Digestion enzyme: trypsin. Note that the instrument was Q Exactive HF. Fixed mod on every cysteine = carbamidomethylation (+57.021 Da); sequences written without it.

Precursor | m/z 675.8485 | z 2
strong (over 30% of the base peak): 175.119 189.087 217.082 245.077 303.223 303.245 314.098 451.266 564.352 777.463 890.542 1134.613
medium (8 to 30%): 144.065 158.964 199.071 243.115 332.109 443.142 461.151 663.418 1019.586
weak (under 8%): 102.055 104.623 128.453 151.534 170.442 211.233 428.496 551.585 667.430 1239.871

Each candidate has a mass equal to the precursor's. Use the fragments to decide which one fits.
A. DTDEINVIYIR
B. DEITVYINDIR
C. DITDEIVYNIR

Answer: A
Ion matches (b and y): 11 for A, 2 for B and 2 for C.

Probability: 99%
Fragment assignments:
ion	m/z
imm(E)	102.055
y1	175.119
a2	189.087
b2-H2O	199.071
b2	217.082
int DE	245.077
b3-H2O	314.098
b3	332.109
b4-H2O	443.142
y3	451.266
b4	461.151
y4	564.352
y5	663.418
y6	777.463
y7	890.542
y8	1019.586
y9	1134.613